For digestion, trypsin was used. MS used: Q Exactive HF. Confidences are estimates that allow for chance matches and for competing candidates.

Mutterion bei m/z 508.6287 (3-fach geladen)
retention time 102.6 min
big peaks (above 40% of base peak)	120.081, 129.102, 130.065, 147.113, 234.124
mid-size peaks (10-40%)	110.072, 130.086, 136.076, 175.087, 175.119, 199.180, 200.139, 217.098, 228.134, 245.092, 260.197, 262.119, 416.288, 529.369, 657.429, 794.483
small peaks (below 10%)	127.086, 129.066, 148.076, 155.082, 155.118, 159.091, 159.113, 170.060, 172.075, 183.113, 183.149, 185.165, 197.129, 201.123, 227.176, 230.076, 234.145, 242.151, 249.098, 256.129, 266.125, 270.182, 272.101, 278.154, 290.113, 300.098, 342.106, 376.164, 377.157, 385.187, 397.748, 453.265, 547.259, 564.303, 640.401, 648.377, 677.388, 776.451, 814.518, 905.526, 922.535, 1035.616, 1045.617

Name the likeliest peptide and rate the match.
NFNIIQHQLGVLK (99%)

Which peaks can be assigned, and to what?
120.081: Imm-F
129.102: y1-H2O
234.124: a2
147.113: y1
130.086: y1-NH3
200.139: internal NI-CO
110.072: Imm-H
262.119: b2
260.197: y2
228.134: internal NI
794.483: y7
245.092: b2-NH3
199.180: internal II-CO
416.288: y4
529.369: y5
657.429: y6
266.125: internal QH
905.526: y8-NH3
376.164: b3
453.265: y8-NH3++
922.535: y8
270.182: internal LGV
242.151: internal IQ
227.176: internal II
640.401: y6-NH3
397.748: y7++
1035.616: y9

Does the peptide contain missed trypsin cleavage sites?
Zero missed sites.

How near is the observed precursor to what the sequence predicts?
Calculated m/z 508.6279 implies an error of +1.5 ppm.

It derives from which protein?
Transferring glycosyl group transferase (GLYMA_05G199600, I1K570), residues 69 to 81 (shared; other genes: 1).